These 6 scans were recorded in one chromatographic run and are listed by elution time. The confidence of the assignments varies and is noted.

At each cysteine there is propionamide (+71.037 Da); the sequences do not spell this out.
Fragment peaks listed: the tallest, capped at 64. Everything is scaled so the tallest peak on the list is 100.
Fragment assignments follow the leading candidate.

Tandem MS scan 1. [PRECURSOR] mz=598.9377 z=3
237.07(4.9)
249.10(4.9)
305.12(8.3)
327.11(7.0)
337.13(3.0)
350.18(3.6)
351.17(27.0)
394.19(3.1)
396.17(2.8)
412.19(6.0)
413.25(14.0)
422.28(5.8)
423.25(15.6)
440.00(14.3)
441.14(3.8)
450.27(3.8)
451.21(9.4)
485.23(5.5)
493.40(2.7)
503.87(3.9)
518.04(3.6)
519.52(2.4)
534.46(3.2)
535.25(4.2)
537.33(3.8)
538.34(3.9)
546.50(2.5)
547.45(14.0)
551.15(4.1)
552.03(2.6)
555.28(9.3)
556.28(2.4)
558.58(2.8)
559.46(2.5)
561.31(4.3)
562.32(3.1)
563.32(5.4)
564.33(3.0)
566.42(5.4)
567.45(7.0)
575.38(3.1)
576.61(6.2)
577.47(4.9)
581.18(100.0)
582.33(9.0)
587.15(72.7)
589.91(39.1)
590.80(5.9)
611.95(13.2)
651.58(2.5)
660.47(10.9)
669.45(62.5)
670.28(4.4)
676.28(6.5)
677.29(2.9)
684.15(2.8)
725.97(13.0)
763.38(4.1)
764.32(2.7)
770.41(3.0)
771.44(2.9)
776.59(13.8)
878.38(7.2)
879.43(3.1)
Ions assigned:
mz,ion
440.00,y(8)++
547.45,y(10)++
555.28,b(5)-H2O
561.31,y(5)
611.95,y(11)++
660.47,y(12)-H2O++
669.45,y(12)++
676.28,y(6)
677.29,y(6) iso1
725.97,y(13)++
763.38,y(7)
764.32,y(7) iso1
776.59,y(14)++
878.38,y(8)
879.43,y(8) iso1
What it could be:
* ENTLDESKN[+0.9840]SDNVNSK (very weak, 35%)
* ENTLDESKNSDN[+0.9840]VNSK (very weak, 30%)
* ENTLDESKNSDNVN[+0.9840]SK (very weak, 30%)
Organism: Clostridioides difficile

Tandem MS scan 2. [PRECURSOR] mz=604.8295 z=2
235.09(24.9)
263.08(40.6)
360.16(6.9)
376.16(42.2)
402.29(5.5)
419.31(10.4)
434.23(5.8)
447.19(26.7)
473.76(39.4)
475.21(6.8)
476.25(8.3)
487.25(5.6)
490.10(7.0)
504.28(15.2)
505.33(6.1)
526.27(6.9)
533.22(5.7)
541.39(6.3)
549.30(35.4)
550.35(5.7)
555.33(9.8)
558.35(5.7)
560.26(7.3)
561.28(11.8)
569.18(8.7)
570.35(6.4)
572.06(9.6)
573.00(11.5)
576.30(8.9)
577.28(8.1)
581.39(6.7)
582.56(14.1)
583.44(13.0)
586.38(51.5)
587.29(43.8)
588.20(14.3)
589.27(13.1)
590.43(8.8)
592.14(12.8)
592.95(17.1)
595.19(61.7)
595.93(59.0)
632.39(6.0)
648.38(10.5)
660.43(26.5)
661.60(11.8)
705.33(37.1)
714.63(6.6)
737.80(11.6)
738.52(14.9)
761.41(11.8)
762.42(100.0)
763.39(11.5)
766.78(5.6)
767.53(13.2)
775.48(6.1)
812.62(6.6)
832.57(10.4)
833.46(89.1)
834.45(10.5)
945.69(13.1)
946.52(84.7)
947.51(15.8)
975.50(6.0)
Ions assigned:
mz,ion
235.09,a(2)
263.08,b(2)
376.16,b(3)
419.31,a(4)
434.23,y(4)
447.19,b(4)
473.76,y(10)++
476.25,a(5)
487.25,b(5)-NH3
504.28,b(5)
505.33,b(5) iso1
533.22,a(6)
549.30,y(5)
550.35,y(5) iso1
555.33,y(11)++
561.28,b(6)
595.93,parent-H2O++
632.39,a(7)
648.38,y(6)
660.43,b(7)
661.60,b(7) iso1
705.33,y(7)
762.42,y(8)
763.39,y(8) iso1
775.48,b(8)
833.46,y(9)
834.45,y(9) iso1
946.52,y(10)
947.51,y(10) iso1
975.50,b(10)
What it could be:
* VYLAGGVN[+0.9840]SISK (very strong, 99%)
Theoretical neutral mass: 1207.6449 Da
Organism: Clostridioides difficile

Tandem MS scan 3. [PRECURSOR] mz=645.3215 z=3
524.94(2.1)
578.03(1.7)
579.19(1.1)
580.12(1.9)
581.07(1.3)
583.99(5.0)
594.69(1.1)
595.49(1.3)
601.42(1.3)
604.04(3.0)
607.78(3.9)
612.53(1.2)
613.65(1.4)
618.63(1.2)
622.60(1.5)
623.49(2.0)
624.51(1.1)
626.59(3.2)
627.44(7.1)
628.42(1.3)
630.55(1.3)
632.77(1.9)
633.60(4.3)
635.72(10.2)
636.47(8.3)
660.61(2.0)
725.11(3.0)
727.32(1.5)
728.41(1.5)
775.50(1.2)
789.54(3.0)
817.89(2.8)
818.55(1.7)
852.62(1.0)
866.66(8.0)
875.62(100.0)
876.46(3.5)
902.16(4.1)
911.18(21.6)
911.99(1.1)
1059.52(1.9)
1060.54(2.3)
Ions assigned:
mz,ion
524.94,y(9)++
604.04,y(11)++
607.78,y(17)+++
660.61,y(12)++
725.11,y(13)++
789.54,y(14)++
817.89,y(15)++
866.66,y(16)-H2O++
875.62,y(16)++
911.18,y(17)++
What it could be:
* LAN[+0.9840]GEEIGTPKDEGYIAR (strong, 90%)
Theoretical neutral mass: 1932.9429 Da
Organism: Clostridioides difficile

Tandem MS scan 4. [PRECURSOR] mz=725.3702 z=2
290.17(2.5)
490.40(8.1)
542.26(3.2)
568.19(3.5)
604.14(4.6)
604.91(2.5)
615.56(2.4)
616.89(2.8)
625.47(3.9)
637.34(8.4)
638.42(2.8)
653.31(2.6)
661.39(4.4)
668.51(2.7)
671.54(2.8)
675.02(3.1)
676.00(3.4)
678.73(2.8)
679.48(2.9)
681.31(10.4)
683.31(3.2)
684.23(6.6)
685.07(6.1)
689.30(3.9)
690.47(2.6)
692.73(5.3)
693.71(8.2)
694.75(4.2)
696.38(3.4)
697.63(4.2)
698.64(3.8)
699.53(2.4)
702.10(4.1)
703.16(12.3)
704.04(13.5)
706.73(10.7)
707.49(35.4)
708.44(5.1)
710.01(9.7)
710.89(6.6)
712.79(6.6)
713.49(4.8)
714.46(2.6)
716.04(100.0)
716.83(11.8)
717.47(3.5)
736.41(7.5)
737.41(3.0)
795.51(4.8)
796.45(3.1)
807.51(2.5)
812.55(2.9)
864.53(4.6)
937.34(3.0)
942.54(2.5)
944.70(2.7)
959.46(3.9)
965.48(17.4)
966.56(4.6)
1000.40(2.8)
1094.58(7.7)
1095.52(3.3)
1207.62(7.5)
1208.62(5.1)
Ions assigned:
mz,ion
290.17,y(2)
490.40,y(4)
637.34,y(5)
638.42,y(5) iso1
696.38,b(6)-NH3
713.49,b(6)
714.46,b(6) iso1
716.04,parent-H2O++
736.41,y(6)
737.41,y(6) iso1
795.51,b(7)-NH3
796.45,b(7)-NH3 iso1
812.55,b(7)
864.53,y(7)
942.54,b(8)-NH3
959.46,b(8)
965.48,y(8)
966.56,y(8) iso1
1094.58,y(9)
1095.52,y(9) iso1
1207.62,y(10)
1208.62,y(10) iso1
What it could be:
* QIIETQVM[+15.9949]SIDR at M+1 (moderate, 80%)
* Q[+0.9840]IIETQVM[+15.9949]SIDR (very weak, 10%)
Organism: Clostridioides difficile

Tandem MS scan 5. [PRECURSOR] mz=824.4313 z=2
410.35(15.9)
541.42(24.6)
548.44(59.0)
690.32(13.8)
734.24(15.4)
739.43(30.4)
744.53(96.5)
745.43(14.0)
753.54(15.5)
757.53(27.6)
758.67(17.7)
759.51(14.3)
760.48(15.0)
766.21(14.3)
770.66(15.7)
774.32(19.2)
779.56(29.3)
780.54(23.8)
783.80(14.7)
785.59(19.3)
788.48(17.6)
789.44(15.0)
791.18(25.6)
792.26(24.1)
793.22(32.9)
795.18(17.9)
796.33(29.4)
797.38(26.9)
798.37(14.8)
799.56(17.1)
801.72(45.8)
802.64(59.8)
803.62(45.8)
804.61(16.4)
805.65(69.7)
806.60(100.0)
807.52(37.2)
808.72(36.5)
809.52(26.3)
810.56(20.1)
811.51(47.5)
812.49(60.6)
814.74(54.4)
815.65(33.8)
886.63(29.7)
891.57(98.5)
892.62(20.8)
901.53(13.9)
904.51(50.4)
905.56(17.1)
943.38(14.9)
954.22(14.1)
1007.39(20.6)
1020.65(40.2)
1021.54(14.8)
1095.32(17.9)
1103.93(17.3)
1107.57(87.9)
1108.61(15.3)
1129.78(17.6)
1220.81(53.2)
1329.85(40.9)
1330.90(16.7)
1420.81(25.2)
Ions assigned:
mz,ion
410.35,b(4)-H2O
541.42,b(5)
744.53,y(7)
745.43,y(7) iso1
757.53,b(7)
758.67,b(7) iso1
886.63,b(8)-H2O
891.57,y(8)
892.62,y(8) iso1
904.51,b(8)
905.56,b(8) iso1
1020.65,y(9)
1021.54,y(9) iso1
1107.57,y(10)
1108.61,y(10) iso1
1220.81,y(11)
1329.85,b(12)
1330.90,b(12) iso1
1420.81,y(13)
What it could be:
* NISIISEFPTNIN[+0.9840]GK (moderate, 70%)
* NISIISEFPTN[+0.9840]INGK (very weak, 20%)
Organism: Clostridioides difficile

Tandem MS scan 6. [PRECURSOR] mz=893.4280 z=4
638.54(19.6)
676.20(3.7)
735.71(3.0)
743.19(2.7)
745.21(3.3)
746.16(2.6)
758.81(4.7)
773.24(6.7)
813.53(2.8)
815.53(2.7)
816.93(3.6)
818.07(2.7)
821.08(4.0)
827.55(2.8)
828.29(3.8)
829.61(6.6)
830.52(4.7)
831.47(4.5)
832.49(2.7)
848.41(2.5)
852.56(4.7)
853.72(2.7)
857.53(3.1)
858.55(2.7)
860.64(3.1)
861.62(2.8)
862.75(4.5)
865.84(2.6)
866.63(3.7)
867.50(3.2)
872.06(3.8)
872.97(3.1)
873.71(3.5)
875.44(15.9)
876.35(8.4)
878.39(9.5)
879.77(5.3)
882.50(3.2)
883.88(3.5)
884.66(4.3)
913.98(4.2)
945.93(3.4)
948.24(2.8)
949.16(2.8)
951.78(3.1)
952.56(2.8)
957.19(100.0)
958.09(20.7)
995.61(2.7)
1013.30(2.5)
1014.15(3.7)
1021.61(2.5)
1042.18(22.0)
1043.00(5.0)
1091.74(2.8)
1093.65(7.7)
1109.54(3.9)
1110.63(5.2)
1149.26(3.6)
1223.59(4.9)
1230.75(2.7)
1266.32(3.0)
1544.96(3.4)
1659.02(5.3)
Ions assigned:
mz,ion
638.54,y(19)+++
878.39,b(17)++
882.50,y(9)
957.19,y(19)++
1042.18,y(21)++
1091.74,y(22)++
1110.63,y(11)
1149.26,y(23)++
What it could be:
* EYPNTLINASGLDVGLPDGQM[+15.9949]GNSEVGHTNIGAGR at M+1 (moderate, 65%)
* EYPNTLIN[+0.9840]ASGLDVGLPDGQM[+15.9949]GNSEVGHTNIGAGR (very weak, 10%)
* EYPN[+0.9840]TLINASGLDVGLPDGQM[+15.9949]GNSEVGHTNIGAGR (very weak, 5%)

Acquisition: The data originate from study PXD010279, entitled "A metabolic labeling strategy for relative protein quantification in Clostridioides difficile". The sample was sourced from Clostridioides difficile 630. Conditions of this sample: strain: 630Δerm; material: cells; extract: cytosolic protein fraction; medium: brain heart infusion (BHI) complex medium; time: late exponential phase; internal standard: 15N-labelled cells grown on 15N-CDCM. The peptides result from digestion with trypsin. Fragmentation: CID; instrument: LTQ Orbitrap Velos. MS2 resolution: low (0.5 m/z tolerance).